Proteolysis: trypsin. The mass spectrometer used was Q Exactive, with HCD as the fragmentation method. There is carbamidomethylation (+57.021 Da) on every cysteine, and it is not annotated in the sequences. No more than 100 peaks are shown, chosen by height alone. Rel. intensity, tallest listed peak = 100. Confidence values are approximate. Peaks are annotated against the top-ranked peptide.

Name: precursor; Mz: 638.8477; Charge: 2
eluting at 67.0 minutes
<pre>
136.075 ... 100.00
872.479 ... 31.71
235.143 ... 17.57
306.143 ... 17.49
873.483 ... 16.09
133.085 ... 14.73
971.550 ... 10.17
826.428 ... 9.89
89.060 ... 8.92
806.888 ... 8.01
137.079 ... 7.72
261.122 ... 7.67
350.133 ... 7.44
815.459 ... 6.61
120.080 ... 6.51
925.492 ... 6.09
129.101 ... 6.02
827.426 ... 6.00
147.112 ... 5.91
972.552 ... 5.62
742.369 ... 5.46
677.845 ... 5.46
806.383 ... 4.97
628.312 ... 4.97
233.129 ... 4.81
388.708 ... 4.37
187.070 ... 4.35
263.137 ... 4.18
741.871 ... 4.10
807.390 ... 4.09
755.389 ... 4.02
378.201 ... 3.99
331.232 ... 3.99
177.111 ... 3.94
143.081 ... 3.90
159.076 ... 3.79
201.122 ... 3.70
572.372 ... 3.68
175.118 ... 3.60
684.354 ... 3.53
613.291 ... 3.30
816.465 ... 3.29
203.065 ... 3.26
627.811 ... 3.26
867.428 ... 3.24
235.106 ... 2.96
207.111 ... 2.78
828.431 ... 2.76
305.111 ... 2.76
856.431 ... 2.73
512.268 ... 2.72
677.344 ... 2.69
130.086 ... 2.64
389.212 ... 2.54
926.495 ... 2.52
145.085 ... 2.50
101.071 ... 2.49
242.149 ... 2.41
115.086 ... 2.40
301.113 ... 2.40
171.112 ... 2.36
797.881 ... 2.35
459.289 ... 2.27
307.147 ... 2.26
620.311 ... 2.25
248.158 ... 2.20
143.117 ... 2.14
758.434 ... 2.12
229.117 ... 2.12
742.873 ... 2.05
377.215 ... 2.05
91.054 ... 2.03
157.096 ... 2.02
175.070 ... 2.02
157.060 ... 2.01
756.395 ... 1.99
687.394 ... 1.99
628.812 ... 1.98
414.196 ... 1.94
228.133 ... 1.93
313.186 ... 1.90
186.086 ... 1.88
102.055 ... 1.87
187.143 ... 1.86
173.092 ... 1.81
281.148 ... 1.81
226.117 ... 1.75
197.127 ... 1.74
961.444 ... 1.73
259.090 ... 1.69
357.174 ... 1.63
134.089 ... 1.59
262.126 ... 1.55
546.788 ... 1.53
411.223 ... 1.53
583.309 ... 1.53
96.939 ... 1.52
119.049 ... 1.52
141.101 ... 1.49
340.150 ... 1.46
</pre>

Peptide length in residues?
13 residues.

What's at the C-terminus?
Lysine, K.

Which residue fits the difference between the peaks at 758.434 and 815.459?
Spacing 57.025 -> glycine (G), residue mass 57.021.

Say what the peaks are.
136.075: Imm-Y
872.479: y_9
235.143: internal-YV-28
306.143: b_3
873.483: y_9+i
971.550: y_10
137.079: Imm-Y+i
815.459: y_8
129.101: y_1-18
147.112: y_1
972.552: y_10+i
263.137: internal-YV
331.232: y_3
143.081: b_2
201.122: internal-DL-28
572.372: y_5
816.465: y_8+i
235.106: internal-AY
207.111: internal-AY-28
130.086: y_1-17
101.071: Imm-Q
242.149: internal-LQ
115.086: a_2
301.113: internal-GGAD
459.289: y_4
307.147: b_3+i
758.434: y_7
229.117: internal-DL
157.096: internal-VG
687.394: y_6
313.186: internal-LQA
186.086: internal-GGA
357.174: internal-DLQ

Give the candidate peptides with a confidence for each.
* AAYVGGADLQALK - 0.99
Probably co-isolated: DAYVAATATYTK, charge 2, m/z 637.82; its peaks: b_2 187.070, y_2 248.158, b_3 350.133, y_3 411.223, y_4 512.268, y_5 583.309, y_6 684.354, y_7 755.389, y_8 826.428, y_9 925.492